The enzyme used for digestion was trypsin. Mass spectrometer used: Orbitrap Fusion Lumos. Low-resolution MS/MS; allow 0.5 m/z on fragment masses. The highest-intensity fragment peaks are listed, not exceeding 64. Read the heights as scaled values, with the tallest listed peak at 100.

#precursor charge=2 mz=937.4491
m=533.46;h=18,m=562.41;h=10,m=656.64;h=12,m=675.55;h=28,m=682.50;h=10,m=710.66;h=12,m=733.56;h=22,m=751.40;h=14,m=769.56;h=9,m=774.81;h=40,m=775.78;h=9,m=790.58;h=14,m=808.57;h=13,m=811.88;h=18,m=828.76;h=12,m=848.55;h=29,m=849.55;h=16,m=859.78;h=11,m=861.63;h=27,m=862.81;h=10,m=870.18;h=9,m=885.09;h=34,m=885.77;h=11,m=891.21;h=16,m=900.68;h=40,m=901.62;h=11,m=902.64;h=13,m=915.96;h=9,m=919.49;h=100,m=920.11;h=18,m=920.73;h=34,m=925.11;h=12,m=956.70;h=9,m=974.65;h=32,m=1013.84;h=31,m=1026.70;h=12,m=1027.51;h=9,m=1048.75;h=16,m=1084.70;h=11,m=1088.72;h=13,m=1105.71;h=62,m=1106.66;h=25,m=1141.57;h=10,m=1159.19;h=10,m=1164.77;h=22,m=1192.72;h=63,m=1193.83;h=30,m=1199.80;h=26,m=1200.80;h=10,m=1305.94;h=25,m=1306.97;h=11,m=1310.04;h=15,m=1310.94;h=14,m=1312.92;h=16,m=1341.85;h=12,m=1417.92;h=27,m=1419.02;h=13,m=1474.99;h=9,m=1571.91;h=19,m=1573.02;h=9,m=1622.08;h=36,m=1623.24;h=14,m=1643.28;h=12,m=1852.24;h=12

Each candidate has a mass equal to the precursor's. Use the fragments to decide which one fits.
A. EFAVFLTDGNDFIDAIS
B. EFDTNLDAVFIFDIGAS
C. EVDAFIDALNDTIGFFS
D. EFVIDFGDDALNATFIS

It's C: EVDAFIDALNDTIGFFS. Count the b and y ions that match: 1 for A, 0 for B, 14 for C and 2 for D.

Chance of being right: 99%
Fragment matches: 562.41 b5, 675.55 b6, 769.56 y7-NH3, 790.58 b7, 861.63 b8, 862.81 b8 13C, 900.68 y8, 901.62 y8 13C, 956.70 b9-H2O, 974.65 b9, 1013.84 y9, 1084.70 y10, 1088.72 b10, 1199.80 y11, 1200.80 y11 13C, 1312.92 y12, 1417.92 b13, 1419.02 b13 13C, 1474.99 b14, 1622.08 b15, 1623.24 b15 13C